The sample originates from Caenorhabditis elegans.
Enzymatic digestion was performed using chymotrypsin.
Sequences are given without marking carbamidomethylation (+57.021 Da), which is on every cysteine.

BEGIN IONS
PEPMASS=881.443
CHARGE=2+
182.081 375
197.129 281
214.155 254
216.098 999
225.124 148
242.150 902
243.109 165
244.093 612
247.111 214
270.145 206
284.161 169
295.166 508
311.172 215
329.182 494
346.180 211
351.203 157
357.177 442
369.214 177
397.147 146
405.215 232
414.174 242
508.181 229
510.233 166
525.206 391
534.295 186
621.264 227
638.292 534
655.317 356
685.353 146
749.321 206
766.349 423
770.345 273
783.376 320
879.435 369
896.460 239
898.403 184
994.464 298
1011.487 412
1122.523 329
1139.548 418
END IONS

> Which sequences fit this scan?
GAIQGNNQIDQISQIY - very high

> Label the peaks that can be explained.
internal SQ: 216.098
b3: 242.150
internal DQ: 244.093
b7-NH3: 638.292
y2: 295.166
internal QIS: 329.182
internal QID: 357.177
b8-NH3: 766.349
b11: 1139.548
b10: 1011.487
y1: 182.081
b9-NH3: 879.435
b7: 655.317
b11-NH3: 1122.523
b8: 783.376
b10-NH3: 994.464
a3: 214.155
internal QGNN: 414.174
b9: 896.460
y3-H2O: 405.215
internal QIS-H2O: 311.172
internal NQ: 243.109